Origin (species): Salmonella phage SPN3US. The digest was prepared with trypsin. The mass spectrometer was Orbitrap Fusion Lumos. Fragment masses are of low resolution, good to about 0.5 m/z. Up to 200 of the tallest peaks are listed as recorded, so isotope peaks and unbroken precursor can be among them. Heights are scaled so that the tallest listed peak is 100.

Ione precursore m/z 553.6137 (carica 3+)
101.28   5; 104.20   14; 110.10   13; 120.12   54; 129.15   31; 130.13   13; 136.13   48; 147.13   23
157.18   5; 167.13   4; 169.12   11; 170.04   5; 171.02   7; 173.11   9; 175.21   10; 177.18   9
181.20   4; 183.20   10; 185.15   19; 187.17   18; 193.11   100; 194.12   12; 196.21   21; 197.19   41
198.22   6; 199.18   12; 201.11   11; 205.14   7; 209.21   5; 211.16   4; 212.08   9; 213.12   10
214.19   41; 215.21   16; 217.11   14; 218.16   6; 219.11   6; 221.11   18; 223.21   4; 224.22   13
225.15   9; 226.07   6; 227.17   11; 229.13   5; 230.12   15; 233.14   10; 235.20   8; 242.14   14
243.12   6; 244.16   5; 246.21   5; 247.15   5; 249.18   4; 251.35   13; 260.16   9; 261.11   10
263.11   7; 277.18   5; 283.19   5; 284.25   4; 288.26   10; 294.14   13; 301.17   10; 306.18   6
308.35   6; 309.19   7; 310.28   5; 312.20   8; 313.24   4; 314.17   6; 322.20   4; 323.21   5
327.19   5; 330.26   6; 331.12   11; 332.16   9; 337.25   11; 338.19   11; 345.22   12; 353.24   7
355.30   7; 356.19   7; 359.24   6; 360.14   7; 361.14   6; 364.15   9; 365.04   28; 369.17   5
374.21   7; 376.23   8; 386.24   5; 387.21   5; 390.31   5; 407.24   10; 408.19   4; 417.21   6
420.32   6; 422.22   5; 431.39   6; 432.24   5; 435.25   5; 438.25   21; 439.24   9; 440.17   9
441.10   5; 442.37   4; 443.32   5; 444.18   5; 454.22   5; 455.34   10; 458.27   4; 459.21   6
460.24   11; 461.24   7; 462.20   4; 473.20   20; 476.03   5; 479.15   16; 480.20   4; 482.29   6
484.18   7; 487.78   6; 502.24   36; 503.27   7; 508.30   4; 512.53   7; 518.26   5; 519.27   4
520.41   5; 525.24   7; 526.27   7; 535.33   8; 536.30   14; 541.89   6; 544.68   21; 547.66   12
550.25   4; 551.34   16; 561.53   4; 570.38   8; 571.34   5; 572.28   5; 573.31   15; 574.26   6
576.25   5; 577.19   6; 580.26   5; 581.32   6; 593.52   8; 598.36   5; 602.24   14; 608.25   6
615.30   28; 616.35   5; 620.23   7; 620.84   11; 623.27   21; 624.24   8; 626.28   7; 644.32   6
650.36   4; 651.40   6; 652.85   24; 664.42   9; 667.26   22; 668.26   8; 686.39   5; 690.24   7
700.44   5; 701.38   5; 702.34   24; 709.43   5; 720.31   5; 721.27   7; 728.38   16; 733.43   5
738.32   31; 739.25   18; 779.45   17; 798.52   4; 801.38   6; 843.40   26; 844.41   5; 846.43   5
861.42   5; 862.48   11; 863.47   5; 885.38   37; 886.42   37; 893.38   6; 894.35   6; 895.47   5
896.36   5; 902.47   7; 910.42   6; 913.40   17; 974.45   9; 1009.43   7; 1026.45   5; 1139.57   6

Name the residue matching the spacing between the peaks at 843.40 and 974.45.
Between the peaks lies a gap of 131.05, matching methionine (M), for which the residue mass is 131.04.

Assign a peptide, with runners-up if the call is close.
{"QILTDNMDILHAM(+15.99)K": "firm, 99%"}

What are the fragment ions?
110.10 -> imm(H) | 129.15 -> y1-H2O | 147.13 -> y1 | 183.20 -> y3(2+) | 214.19 -> a2 | 242.14 -> b2 | 294.14 -> y2 | 327.19 -> a3 | 338.19 -> b3-NH3 | 355.30 -> b3 | 438.25 -> b4-H2O | 502.24 -> y4 | 503.27 -> y4 13C | 544.68 -> y9(2+) | 547.66 -> parent-H2O(3+) | 602.24 -> y10(2+) | 615.30 -> y5 | 616.35 -> y5 13C | 652.85 -> y11(2+) | 728.38 -> y6 | 843.40 -> y7 | 844.41 -> y7 13C | 913.40 -> b8-H2O | 974.45 -> y8

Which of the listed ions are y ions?
y1, y2, y3, y4, y5, y6, y7, y8, y9, y10 and y11.